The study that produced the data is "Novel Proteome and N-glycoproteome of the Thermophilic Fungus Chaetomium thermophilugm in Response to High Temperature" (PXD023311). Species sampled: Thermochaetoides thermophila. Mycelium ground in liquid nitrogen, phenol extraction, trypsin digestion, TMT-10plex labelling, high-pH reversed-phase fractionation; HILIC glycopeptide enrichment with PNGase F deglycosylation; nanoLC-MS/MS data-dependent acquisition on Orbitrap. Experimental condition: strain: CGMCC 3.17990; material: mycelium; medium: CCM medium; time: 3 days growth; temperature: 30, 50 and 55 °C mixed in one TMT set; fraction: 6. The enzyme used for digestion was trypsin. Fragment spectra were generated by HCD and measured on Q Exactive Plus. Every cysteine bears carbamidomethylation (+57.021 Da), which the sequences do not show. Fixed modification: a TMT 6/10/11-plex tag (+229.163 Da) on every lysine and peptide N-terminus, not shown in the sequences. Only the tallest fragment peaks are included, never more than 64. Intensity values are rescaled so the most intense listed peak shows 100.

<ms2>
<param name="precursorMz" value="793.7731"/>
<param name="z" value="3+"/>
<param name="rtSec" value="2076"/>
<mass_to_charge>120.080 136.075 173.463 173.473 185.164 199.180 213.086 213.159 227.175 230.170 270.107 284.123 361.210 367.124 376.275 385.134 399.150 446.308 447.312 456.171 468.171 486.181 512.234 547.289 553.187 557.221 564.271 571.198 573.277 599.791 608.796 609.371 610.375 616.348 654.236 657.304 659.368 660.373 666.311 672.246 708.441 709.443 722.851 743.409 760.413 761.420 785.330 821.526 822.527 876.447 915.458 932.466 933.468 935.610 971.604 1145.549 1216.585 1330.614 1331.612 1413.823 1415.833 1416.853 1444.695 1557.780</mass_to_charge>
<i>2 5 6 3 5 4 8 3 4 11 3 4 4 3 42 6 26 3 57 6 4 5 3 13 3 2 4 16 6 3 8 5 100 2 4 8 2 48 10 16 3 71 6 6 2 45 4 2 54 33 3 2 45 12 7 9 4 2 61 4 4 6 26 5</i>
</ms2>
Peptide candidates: {"MWITN[+0.9840]GPDADLIIVYAK": "99%"}
Modified residues: deamidation on N5 | Calculated monoisotopic mass: 2378.2962 Da | Mass error: +0.6 ppm | Intensity explained: 82% | Cleavages seen: 15 of 16 | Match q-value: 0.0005 | Organism: Chaetomium thermophilum | Order taken from the database: P7-D8
Fragment assignments:
ion	m/z
immonium Y	136.075
int IV-28	185.164
int LI-28	199.180
int PD	213.086
int IV	213.159
int LI	227.175
intact tag	230.170
int N[+0.9840]GP	270.107
int PDA	284.123
b1	361.210
y1	376.275
int N[+0.9840]GPD	385.134
int PDAD	399.150
y2	447.312
int PDADL	512.234
b2	547.289
y9-17^2+	609.371
y3	610.375
b3	660.373
y4	709.443
b4-18	743.409
b4	761.420
y5	822.527
b5	876.447
b6-18	915.458
b6	933.468
y6	935.610
b8	1145.549
b9	1216.585
b10	1331.612
b11	1444.695
b12	1557.780